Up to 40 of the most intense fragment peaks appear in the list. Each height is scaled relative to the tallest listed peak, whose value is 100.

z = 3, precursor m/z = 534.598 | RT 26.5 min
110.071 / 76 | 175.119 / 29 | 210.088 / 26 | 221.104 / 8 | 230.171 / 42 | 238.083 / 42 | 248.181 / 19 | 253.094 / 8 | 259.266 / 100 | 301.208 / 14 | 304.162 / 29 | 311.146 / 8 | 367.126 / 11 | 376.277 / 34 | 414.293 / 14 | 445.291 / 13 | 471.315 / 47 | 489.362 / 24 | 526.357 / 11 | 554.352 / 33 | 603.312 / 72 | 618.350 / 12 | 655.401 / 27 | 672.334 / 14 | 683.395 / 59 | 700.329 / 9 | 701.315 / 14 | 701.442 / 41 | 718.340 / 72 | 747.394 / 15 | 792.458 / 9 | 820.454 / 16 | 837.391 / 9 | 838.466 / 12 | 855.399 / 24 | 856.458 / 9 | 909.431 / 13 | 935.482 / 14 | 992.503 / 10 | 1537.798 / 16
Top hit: (tmt)-ALGM(ox)EHDGIEER [almost certain, 99%]
PTMs: a TMT 6/10/11-plex tag on the N-terminus and oxidation on M4
Elemental formula: C63[13C]4H109N18[15N]O24S
Calculated monoisotopic mass: 1600.7718 Da
Intensity explained: 59%
Backbone bonds with an ion: 9 of 11
Species: Bacillus subtilis
Neutral mass: 1600.772 Da
Residues whose order the peaks leave open: G8-E10
Fragment ions:
m/z 175.119: y1
m/z 304.162: y2
m/z 603.312: y5
m/z 718.340: y6
m/z 855.399: y7
m/z 301.208: b1
m/z 414.293: b2
m/z 471.315: b3
m/z 618.350: b4
m/z 747.394: b5
m/z 700.329: y6-H2O
m/z 701.315: y6-NH3
m/z 837.391: y7-H2O
m/z 554.352: b4-CH4SO
m/z 683.395: b5-CH4SO
m/z 820.454: b6-CH4SO
m/z 935.482: b7-CH4SO
m/z 992.503: b8-CH4SO
m/z 253.094: HD internal
m/z 110.071: immonium H
m/z 230.171: whole tag

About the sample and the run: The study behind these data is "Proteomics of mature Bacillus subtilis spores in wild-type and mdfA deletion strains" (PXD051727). Source organism: Bacillus subtilis PY79. The proteins had been digested by trypsin. MS used: Orbitrap Fusion.